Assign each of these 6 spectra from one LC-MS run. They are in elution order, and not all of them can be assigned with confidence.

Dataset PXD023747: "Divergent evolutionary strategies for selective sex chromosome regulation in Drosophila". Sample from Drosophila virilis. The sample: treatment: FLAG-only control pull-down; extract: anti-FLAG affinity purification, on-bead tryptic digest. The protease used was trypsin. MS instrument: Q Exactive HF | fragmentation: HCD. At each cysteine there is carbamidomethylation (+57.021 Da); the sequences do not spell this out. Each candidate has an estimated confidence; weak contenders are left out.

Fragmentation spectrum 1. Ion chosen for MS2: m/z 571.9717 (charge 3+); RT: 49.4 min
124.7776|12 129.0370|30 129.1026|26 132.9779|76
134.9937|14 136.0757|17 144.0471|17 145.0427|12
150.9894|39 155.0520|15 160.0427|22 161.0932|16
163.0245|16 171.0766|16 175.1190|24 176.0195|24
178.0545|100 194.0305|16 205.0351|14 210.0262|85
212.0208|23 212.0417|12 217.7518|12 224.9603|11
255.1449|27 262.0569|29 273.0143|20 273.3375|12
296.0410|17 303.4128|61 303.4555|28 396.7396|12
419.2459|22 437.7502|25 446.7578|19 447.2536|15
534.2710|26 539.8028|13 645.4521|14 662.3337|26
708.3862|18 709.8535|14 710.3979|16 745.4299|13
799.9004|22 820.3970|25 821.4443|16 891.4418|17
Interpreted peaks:
ion	m/z
y1	175.12
y3	419.25
y4	534.27
y5	662.33
y7	820.40
y8	891.44
y13(2+)	799.90
b7(2+)	446.76
y12-17(2+)	709.85
b7-18(2+)	437.75
imm(Y)	136.08
Call: IYRPYKASAQDMLR isolated at M+2 (99%)
Modified residues: none

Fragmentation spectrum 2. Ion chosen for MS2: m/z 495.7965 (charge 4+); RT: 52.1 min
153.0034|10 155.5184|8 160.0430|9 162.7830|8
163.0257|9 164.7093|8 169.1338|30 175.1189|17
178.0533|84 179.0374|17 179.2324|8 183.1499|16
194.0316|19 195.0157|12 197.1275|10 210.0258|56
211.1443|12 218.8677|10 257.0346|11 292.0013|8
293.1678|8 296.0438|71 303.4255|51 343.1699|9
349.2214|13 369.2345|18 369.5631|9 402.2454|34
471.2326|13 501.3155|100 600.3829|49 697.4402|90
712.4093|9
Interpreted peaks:
ion	m/z
y1	175.12
y3	402.25
y4	501.32
y5	600.38
y6	697.44
y6(2+)	349.22
b3	343.17
b4	471.23
b6	712.41
Call: ARDQIKKPLMTPVVNLR isolated at M+1 (99%)
Modified residues: none

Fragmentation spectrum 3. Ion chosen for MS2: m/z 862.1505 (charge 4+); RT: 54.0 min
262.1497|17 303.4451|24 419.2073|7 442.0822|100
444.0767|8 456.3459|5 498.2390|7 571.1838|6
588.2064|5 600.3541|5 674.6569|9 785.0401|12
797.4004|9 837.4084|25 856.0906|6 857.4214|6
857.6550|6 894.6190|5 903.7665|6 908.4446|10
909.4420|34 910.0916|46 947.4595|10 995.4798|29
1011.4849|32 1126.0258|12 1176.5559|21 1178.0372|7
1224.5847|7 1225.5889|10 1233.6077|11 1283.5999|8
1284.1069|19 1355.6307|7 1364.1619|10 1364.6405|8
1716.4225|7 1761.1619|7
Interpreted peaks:
ion	m/z
y2	262.15
y8	837.41
y8(2+)	419.21
y9	908.44
y10	995.48
y10(2+)	498.24
y12	1225.59
y19(2+)	1011.48
y19(3+)	674.66
y21(2+)	1126.03
y22(2+)	1176.56
y24(2+)	1283.60
y24(3+)	856.09
y25(3+)	909.44
y23-17(2+)	1224.58
b6-17	588.21
y24(2+) iso1	1284.11
Call: MSGNNTICTITTQPKEWQGATESASGSKSESR isolated at M+2 (40%); alternatively MSGN[Deamidated]NTICTITTQPKEWQGATESASGSKSESR isolated at M+1 (25%); alternatively MSGNN[Deamidated]TICTITTQPKEWQGATESASGSKSESR isolated at M+1 (25%)
Deamidation and a 13C precursor both add about 1 Da.

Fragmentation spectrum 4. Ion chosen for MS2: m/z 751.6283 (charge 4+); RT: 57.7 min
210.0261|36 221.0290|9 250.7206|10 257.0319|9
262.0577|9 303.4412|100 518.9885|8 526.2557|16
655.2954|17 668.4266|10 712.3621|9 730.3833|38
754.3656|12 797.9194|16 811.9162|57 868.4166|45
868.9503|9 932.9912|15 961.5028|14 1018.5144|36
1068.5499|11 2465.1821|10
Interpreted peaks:
ion	m/z
y4	526.26
y5	655.30
y6	754.37
y7	868.42
b13(2+)	730.38
b14(2+)	811.92
b16(2+)	932.99
b17(2+)	961.50
b18(2+)	1018.51
b19(3+)	712.36
Call: KLLQGSFQASRENYLEGNVNVESYEK isolated at M+1 (90%)
Modified residues: none

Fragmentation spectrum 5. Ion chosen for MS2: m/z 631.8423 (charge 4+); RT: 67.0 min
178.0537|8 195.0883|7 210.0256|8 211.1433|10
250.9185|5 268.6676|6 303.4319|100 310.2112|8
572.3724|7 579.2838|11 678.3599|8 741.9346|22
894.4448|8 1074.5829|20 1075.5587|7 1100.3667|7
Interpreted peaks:
ion	m/z
y9	1074.58
y13(2+)	741.93
b2	195.09
b7	678.36
internal PLV	310.21
Call: GHVIDGVSEFPLVVSDEVQKLQK isolated at M+1 (90%)
Modified residues: none

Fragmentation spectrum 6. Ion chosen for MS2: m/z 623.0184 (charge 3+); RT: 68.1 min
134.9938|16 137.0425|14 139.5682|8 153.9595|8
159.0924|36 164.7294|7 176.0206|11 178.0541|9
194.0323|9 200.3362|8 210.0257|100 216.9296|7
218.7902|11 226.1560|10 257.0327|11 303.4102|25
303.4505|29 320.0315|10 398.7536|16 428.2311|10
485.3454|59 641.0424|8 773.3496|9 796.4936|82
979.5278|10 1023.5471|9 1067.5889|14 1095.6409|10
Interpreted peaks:
ion	m/z
y4	485.35
y7	796.49
y7(2+)	398.75
y10	1095.64
b4	428.23
imm(W)	159.09
Call: AGLWETLGELPVDPKLK isolated at M+1 (90%)
Modified residues: none